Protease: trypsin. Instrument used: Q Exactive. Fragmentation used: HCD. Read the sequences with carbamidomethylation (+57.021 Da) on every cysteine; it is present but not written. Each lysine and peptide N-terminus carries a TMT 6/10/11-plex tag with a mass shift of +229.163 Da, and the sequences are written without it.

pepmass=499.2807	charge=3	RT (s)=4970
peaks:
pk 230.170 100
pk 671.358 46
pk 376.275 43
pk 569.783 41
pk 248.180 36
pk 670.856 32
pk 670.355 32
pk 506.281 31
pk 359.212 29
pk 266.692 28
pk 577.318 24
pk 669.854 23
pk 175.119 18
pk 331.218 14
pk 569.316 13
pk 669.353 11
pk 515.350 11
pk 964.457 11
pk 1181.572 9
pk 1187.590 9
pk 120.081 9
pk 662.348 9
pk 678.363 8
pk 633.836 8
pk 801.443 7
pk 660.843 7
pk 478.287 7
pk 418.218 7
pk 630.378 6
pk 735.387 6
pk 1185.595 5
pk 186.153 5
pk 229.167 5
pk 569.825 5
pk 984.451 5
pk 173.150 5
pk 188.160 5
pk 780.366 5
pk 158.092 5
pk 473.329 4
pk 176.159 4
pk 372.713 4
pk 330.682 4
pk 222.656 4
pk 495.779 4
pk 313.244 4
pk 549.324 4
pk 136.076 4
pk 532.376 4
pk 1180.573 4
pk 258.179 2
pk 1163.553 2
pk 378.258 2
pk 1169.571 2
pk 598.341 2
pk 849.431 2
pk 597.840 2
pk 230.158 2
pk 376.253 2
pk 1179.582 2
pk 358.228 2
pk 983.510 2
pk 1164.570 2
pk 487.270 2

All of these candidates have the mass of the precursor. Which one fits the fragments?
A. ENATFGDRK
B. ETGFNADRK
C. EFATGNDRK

Answer C: EFATGNDRK. How many b and y ions match? 7 for A, 7 for B and 12 for C.

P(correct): 99%
Peaks accounted for:
mz,ion
120.081,immonium F
230.170,whole tag
258.179,y2-NH3 2+
266.692,y2 2+
331.218,a1
359.212,b1
372.713,y4-NH3 2+
376.275,y1
478.287,a2
487.270,y7-NH3 2+
495.779,y7 2+
506.281,b2
515.350,y2-NH3
532.376,y2
549.324,a3
569.316,y8 2+
577.318,b3
630.378,y3-NH3
678.363,b4
735.387,b5
801.443,y5-NH3
849.431,b6
964.457,b7